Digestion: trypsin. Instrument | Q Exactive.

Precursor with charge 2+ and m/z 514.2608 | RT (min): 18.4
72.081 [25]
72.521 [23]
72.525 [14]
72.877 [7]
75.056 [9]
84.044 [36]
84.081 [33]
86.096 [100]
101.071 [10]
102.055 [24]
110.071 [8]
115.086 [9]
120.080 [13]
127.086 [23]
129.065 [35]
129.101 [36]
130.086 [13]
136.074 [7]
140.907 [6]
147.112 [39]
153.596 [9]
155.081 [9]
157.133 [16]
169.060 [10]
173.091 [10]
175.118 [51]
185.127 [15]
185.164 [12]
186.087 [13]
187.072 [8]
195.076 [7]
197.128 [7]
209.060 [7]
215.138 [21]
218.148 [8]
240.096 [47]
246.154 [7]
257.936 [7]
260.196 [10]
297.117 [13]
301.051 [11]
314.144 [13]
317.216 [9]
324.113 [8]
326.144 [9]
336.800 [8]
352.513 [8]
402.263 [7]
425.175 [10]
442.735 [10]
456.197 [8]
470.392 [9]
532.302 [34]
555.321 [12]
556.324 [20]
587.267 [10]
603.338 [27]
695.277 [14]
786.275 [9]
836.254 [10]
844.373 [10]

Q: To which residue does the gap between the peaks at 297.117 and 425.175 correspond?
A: Between the peaks lies a gap of 128.058, matching glutamine (Q), for which the residue mass is 128.059.

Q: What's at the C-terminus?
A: Lysine, K.

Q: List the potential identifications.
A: [Gln->pyro-Glu]-QQGQAGGTGLK (confidence 0.99)

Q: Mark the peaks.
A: 147.112 (y1); 260.196 (y2); 317.216 (y3); 532.302 (y6); 603.338 (y7); 240.096 (b2); 297.117 (b3); 425.175 (b4); 129.101 (y1-H2O); 130.086 (y1-NH3); 84.044 (a1); 186.087 (int(AGG)); 314.144 (int(QGQ)); 84.081 (immonium K-NH3); 86.096 (immonium L/I); 101.071 (immonium Q)

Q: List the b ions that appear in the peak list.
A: b2, b3 and b4.